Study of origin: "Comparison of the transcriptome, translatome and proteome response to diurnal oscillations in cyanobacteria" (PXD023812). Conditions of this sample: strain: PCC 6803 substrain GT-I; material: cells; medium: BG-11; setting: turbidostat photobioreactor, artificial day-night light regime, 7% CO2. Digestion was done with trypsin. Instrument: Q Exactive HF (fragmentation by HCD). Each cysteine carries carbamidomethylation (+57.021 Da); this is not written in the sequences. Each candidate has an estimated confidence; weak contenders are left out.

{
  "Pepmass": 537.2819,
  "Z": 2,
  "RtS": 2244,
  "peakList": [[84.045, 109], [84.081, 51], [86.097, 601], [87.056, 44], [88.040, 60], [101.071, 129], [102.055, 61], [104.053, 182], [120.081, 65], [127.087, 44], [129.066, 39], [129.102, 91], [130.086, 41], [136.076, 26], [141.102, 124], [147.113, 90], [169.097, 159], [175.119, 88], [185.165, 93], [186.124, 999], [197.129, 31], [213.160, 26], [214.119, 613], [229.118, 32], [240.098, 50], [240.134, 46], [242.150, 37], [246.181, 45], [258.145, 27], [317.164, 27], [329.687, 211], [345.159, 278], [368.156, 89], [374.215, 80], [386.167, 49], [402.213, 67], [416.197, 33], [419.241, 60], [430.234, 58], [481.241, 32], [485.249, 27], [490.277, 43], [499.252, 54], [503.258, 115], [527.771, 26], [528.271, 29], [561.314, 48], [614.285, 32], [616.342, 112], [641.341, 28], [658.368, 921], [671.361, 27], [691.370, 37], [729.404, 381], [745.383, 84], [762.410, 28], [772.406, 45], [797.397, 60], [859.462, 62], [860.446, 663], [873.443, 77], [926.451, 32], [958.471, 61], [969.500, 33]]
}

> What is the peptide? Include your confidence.
1) NVMAPAAPFR (confidence 99%)

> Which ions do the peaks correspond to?
87.056 [a1], 104.053 [M immonium], 120.081 [F immonium], 141.102 [int AP-CO], 169.097 [int AP], 175.119 [y1], 186.124 [a2], 214.119 [b2], 240.134 [int APA], 317.164 [a3], 329.687 [y6²⁺], 345.159 [b3], 402.213 [y3-NH3], 416.197 [b4], 419.241 [y3], 490.277 [y4], 561.314 [y5], 641.341 [y6-NH3], 658.368 [y6], 729.404 [y7], 860.446 [y8]
Looks chimeric with: EQQILQGAELEAQR (3+, m/z 538.28): 374.215 [y3], 386.167 [b3], 499.252 [b4], 503.258 [y4], 616.342 [y5], 745.383 [y6], 873.443 [y8]